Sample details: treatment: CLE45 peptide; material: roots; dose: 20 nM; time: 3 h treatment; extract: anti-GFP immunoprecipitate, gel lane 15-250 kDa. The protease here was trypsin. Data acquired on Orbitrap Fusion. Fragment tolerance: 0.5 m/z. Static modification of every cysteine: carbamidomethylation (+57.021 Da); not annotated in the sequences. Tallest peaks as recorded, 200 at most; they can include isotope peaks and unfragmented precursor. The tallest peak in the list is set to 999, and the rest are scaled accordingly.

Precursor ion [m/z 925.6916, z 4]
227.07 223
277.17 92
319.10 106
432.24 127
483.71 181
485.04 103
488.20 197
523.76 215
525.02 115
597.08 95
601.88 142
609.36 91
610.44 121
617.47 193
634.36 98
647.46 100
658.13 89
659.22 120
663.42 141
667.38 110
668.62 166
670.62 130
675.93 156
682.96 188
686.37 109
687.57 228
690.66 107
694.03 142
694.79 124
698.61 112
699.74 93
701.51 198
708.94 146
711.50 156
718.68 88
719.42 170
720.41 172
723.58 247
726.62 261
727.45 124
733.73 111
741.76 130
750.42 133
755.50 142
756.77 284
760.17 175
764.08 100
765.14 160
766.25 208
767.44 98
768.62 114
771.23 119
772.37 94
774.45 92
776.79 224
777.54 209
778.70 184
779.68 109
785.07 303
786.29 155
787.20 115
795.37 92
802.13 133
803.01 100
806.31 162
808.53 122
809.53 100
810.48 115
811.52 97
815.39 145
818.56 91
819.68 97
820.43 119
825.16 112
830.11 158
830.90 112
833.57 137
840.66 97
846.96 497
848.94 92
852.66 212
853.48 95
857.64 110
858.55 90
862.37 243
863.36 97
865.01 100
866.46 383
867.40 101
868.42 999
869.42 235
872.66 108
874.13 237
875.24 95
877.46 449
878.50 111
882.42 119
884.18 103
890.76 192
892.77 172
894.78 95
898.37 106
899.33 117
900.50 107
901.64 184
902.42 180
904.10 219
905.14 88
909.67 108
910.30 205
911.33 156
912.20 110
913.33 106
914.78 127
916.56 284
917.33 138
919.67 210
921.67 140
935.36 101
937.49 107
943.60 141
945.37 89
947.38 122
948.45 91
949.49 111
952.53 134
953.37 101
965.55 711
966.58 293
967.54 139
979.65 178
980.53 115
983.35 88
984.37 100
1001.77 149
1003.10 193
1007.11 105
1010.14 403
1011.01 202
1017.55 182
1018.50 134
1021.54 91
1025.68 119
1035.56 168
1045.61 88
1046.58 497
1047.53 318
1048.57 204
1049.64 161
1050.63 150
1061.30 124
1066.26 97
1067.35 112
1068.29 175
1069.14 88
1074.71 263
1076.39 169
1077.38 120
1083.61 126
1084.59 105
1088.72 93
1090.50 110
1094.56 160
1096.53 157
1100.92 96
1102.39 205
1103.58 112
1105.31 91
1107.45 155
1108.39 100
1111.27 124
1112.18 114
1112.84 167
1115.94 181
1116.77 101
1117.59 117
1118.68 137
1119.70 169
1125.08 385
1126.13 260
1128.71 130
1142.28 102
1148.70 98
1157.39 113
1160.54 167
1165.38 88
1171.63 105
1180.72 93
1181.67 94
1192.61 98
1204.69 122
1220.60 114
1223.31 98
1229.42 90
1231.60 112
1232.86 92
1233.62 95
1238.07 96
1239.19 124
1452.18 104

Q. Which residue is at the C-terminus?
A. The residue is lysine (K).

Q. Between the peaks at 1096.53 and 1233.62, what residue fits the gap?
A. Here the gap is 137.09, a match for histidine (H) with its residue mass of 137.06.

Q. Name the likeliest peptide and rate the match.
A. RPEDIGAGDQGHMFGYATDETPELM[Oxidation]PLSHVLATK
Estimated probability: 98%

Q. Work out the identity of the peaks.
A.
* 319.10 = y3
* 432.24 = y4
* 755.50 = y7
* 785.07 = b15++
* 866.46 = b16++
* 868.42 = y8
* 869.42 = y8 iso1
* 949.49 = y17++
* 952.53 = b18++
* 965.55 = y9
* 966.58 = y9 iso1
* 1010.14 = b19++
* 1096.53 = b11
* 1125.08 = b21++
* 1233.62 = b12
* 1238.07 = b23++

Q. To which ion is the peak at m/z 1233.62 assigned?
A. The m/z 1233.62 peak is b12, meaning the first 12 residues (RPEDIGAGDQGH), charge 1+.